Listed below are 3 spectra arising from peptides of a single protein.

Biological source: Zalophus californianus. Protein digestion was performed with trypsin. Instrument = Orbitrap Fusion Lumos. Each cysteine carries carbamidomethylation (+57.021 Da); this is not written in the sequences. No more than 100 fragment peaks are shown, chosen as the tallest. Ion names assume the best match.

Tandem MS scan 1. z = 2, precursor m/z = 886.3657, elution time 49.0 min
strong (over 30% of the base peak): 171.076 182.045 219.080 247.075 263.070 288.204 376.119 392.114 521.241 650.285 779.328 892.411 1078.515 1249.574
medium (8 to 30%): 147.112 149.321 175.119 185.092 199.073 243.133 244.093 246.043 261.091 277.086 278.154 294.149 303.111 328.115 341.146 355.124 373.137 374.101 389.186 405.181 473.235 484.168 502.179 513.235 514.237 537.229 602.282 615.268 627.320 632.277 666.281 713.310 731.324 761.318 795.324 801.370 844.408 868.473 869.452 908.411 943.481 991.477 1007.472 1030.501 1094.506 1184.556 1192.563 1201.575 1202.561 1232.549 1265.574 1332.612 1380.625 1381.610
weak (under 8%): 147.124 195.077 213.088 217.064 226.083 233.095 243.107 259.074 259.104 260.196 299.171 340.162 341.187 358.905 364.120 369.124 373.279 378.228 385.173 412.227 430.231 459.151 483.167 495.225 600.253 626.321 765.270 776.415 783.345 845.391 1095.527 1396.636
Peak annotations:
- 147.112: y1+ +K
- 278.154: y2+ +M
- 521.241: y4+ +NE
- 650.285: y5+ +E
- 779.328: y6+ +E
- 892.411: y7+ +I
- 991.477: y8+ +V
- 1078.515: y9+ +S
- 1192.563: y10+ +N
- 1249.574: y11+ +G
- 1380.625: y12+ +M
- 263.070: b2+ +DM[+15.9949]
- 392.114: b3+ +E
- 389.186: y3-H2O+
- 632.277: y5-H2O+
- 761.318: y6-H2O+
- 1232.549: y11-NH3+
- 199.073: b2-CH4SO+
- 328.115: b3-CH4SO+
- 374.101: b3-H2O+
- 364.120: a3+
- 259.104: internal GNS
- 303.111: internal MGN
- 355.124: internal EEN-H2O
- 373.137: internal EEN
- 502.179: internal EENE
Assignment: DM[+15.9949]EMGNSVIEENEMK
Probability correct: 0.99

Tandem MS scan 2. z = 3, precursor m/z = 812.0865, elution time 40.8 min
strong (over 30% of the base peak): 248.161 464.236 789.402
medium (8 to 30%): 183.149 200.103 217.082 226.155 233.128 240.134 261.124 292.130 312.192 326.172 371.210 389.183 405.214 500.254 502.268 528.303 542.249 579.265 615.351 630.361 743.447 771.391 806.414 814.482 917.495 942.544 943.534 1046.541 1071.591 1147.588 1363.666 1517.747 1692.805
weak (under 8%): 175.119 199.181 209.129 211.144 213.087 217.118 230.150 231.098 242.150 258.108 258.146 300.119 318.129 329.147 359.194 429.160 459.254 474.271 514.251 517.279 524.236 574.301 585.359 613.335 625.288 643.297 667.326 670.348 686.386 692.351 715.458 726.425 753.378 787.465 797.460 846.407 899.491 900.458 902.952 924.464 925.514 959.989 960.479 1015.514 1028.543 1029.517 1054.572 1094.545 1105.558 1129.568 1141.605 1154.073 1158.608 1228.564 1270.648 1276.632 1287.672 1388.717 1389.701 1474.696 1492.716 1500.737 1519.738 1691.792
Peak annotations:
- 248.161: y2+ +TK
- 464.236: y4+ +SE
- 579.265: y5+ +D
- 692.351: y6+ +I
- 789.402: y7+ +P
- 917.495: y8+ +K
- 459.254: y8++
- 1046.541: y9+ +E
- 1147.588: y10+ +T
- 574.301: y10++
- 1276.632: y11+ +E
- 1363.666: y12+ +S
- 1492.716: y13+ +E
- 1691.792: y15+ +AQ
- 846.407: y15++
- 902.952: y16++ +I
- 226.155: b2+ +KP
- 517.279: b4+ +YQ
- 630.361: b5+ +L
- 743.447: b6+ +I
- 814.482: b7+ +A
- 942.544: b8+ +Q
- 1071.591: b9+ +E
- 1158.608: b10+ +S
- 1287.672: b11+ +E
- 1388.717: b12+ +T
- 1517.747: b13+ +E
- 1029.517: b18++
- 230.150: y2-H2O+
- 359.194: y3-H2O+
- 771.391: y7-H2O+
- 899.491: y8-H2O+
- 900.458: y8-NH3+
- 1028.543: y9-H2O+
- 1129.568: y10-H2O+
- 1474.696: y13-H2O+
- 209.129: b2-NH3+
- 371.210: b3-H2O+
- 500.254: b4-NH3+
- 613.335: b5-NH3+
- 726.425: b6-NH3+
- 797.460: b7-NH3+
- 925.514: b8-NH3+
- 1054.572: b9-NH3+
- 1141.605: b10-NH3+
- 1270.648: b11-NH3+
- 1500.737: b13-NH3+
- 715.458: a6+
- 806.414: prec-NH3+++
- 183.149: internal PI-CO
- 200.103: internal AQ
- 211.144: internal PI
- 213.087: internal ET-H2O
- 217.082: internal ES
- 231.098: internal ET
- 233.128: internal PY-CO
- 240.134: internal EK-H2O
- 242.150: internal QL
- 258.108: internal QE
- 258.146: internal EK
- 261.124: internal PY
- 292.130: internal YQ
- 300.119: internal SET-H2O
- 318.129: internal SET
- 326.172: internal PID
- 329.147: internal AQE
- 389.183: internal PYQ
- 405.214: internal YQL
- 502.268: internal PYQL
- 542.249: internal PIDSE
- 615.351: internal PYQLI
- 643.297: internal PIDSET
- 686.386: internal PYQLIA
- 1692.805: y15+ M+1
Assignment: KPYQLIAQESETEKPIDSETK
Probability correct: 0.99

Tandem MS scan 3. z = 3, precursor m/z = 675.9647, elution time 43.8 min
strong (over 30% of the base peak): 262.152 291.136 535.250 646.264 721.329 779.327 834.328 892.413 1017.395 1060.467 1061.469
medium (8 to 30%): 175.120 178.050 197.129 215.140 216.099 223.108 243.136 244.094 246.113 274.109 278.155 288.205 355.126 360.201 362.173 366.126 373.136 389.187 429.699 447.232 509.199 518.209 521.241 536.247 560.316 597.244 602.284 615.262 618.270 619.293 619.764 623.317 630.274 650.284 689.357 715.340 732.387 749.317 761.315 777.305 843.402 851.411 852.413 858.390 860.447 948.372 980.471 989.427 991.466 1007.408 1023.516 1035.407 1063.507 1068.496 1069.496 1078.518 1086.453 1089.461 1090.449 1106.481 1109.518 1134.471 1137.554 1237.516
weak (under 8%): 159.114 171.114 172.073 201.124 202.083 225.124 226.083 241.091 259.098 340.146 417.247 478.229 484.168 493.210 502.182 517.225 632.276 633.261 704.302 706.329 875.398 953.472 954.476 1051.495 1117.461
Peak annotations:
- 278.155: y2+ +MK
- 521.241: y4+ +NE
- 650.284: y5+ +E
- 779.327: y6+ +E
- 892.413: y7+ +I
- 1078.518: y9+ +SV
- 517.225: b4+
- 646.264: b5+ +E
- 777.305: b6+ +M
- 834.328: b7+ +G
- 948.372: b8+ +N
- 1035.407: b9+ +S
- 518.209: b9++
- 1134.471: b10+ +V
- 389.187: y3-H2O+
- 632.276: y5-H2O+
- 633.261: y5-NH3+
- 761.315: y6-H2O+
- 1017.395: b9-H2O+
- 509.199: b9-H2O++
- 618.270: a5+
- 1007.408: a9+
- 1106.481: a10+
- 355.126: internal EEN-H2O
- 373.136: internal EEN
- 502.182: internal EENE
Assignment: NRDMEMGNSVIEENEMK
Probability correct: 0.99
Probably mixed in: RIEGSGDQIDTYELSGGAR [z=3] - y1+ 175.120, y4+ 360.201, y5+ 447.232, y6+ 560.316, y7+ 689.357, b7+ 715.340, b8+ 843.402, y9+ 953.472, y10+ 1068.496

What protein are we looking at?
Amino acid transporter (SLC1A3, A0A6J2E3W9).

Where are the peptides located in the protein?
NRDMEMGNSVIEENEMK (504-520), DMEMGNSVIEENEMK (506-520), KPYQLIAQESETEKPIDSETK (521-541).

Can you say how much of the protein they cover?
Residue count: 38 covered of 542 total (7%).